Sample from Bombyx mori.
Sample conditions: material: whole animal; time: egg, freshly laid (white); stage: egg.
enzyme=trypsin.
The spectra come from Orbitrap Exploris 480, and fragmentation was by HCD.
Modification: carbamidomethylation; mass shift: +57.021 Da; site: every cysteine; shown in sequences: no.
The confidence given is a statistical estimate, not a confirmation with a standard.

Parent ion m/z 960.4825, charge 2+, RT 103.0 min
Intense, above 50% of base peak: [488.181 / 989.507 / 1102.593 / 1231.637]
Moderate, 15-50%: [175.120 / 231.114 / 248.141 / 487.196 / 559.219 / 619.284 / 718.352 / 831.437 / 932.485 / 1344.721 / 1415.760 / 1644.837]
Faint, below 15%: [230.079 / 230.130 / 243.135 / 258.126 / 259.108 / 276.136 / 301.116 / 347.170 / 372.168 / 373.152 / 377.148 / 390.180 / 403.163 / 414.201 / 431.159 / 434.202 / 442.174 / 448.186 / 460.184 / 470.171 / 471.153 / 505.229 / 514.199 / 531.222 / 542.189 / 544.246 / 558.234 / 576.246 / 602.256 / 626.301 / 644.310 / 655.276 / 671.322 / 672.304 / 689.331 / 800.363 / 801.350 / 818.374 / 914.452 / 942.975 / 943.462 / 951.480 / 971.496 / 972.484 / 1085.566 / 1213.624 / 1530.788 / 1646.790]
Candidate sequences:
  QFNDALELGTIVNASGDR: 0.99
Calculated monoisotopic mass: 1918.9385 Da | Precursor mass error: +6.2 ppm | Explained intensity: 88% | Cleavages seen: 14 of 17 | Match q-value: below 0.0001 | Measured neutral mass: 1918.950 Da | Order not shown by the fragments: Q1-F2, N13-A14, G16-D17
Annotation: 175.120 y1; 347.170 y3; 434.202 y4; 619.284 y6; 718.352 y7; 831.437 y8; 932.485 y9; 989.507 y10; 1102.593 y11; 1231.637 y12; 1344.721 y13; 1415.760 y14; 1530.788 y15; 1644.837 y16; 276.136 b2; 390.180 b3; 576.246 b5; 689.331 b6; 818.374 b7; 602.256 y6-17; 971.496 y10-18; 972.484 y10-17; 1085.566 y11-17; 1213.624 y12-18; 258.126 b2-18; 259.108 b2-17; 372.168 b3-18; 373.152 b3-17; 487.196 b4-18; 488.181 b4-17; 558.234 b5-18; 559.219 b5-17; 671.322 b6-18; 672.304 b6-17; 800.363 b7-18; 801.350 b7-17; 248.141 a2; 951.480 parent-18(2+); 230.079 internal ND; 243.135 internal LE; 301.116 internal NDA; 377.148 internal FND; 414.201 internal NDAL; 448.186 internal FNDA